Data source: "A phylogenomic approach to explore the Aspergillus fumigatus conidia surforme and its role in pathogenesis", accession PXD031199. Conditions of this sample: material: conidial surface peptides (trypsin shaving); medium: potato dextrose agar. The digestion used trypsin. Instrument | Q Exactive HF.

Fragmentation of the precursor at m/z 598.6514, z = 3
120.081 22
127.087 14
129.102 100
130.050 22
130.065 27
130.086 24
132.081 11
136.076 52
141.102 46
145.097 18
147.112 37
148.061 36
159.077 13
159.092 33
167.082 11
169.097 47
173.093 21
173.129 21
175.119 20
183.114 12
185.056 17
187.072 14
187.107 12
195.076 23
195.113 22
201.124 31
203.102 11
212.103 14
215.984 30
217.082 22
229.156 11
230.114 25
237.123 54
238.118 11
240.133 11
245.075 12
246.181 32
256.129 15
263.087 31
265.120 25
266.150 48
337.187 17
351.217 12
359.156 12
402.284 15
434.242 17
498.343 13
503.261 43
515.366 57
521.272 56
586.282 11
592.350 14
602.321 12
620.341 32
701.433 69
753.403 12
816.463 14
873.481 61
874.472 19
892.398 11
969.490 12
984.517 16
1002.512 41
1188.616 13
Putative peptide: ATPPAPASVEGDGEIRVK
Reliability: 99%
Mass error: +0.2 ppm | Intensity explained: 45% | Cleavages seen: 10 of 17 | Neutral mass: 1792.932 Da | Stretches of unproven order: A1-T2, P3-A7, S8-V9, G13-E14
Labelled peaks: 129.102 [y1-H2O] | 130.086 [y1-NH3] | 145.097 [a2] | 147.112 [y1] | 173.093 [b2] | 229.156 [y2-NH3] | 238.118 [int PAS-H2O] | 240.133 [int APA] | 246.181 [y2] | 256.129 [int PAS] | 266.150 [int PPA] | 337.187 [int PAPA] | 351.217 [y6²⁺] | 402.284 [y3] | 434.242 [int PPAPA] | 498.343 [y4-NH3] | 515.366 [y4] | 521.272 [int PPAPAS] | 701.433 [y6] | 816.463 [y7] | 873.481 [y8] | 984.517 [y9-H2O] | 1002.512 [y9] | 1188.616 [y11]